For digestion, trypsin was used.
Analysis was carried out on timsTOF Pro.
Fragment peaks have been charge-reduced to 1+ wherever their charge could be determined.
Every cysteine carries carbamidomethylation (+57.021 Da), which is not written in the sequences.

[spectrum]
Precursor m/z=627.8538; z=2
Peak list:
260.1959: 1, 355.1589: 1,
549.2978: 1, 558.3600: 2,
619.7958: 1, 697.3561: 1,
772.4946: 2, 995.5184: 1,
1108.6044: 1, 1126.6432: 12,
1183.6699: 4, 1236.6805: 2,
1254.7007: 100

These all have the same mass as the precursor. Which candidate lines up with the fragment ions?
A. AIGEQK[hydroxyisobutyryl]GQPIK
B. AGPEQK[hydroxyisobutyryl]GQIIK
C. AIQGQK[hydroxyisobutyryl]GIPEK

Best fit: B
Compare the matched b and y ions: 4 for A, 9 for B and 2 for C.

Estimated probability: 0.90
Peak assignments: 260.20 is y2, 355.16 is b4, 558.36 is y5, 697.36 is b6, 772.49 is y6, 995.52 is b9, 1108.60 is b10, 1126.64 is y9, 1183.67 is y10, 1254.70 is precursor